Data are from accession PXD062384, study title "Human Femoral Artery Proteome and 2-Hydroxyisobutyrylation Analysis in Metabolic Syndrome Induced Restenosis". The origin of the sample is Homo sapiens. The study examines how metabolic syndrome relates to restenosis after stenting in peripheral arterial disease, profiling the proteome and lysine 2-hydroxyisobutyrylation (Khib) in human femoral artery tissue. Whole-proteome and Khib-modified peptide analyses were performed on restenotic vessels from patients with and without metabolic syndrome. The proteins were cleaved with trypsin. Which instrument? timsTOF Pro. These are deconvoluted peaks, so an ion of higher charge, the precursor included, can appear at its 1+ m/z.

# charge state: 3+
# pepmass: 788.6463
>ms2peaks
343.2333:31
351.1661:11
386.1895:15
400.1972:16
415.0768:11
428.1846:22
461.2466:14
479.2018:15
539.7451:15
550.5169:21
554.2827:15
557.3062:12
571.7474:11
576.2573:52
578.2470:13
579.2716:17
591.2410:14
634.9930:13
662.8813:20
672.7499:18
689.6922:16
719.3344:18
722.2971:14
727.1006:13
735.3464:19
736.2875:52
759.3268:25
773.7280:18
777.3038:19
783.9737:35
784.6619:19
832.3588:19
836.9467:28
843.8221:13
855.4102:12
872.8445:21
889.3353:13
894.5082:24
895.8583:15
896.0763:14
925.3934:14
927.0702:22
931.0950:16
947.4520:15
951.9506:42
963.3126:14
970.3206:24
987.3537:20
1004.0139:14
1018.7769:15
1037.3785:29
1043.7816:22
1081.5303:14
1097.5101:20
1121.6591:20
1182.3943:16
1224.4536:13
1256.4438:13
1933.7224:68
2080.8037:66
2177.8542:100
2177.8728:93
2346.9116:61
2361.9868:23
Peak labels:
y4 479.2018
y5 576.2573
y6 736.2875
y15 1933.7224
y16 2080.8037
y17 2177.8542
b4 591.2410
b8 1037.3785
int KC(+57.02)P 386.1895
Peptide call: WPFC(+57.02)SDEDWNYKC(+57.02)PSGC(+57.02)R
Conf.: confident
Modified residues: carbamidomethylation on C4, carbamidomethylation on C13 and carbamidomethylation on C17; Monoisotopic mass: 2362.9194 Da; Backbone bonds with an ion: 8 of 17; Measured neutral mass: 2362.917 Da; Cleavage: one end was not made by the enzyme; Order taken from the database: S5-D8, W9-K12, S15-R18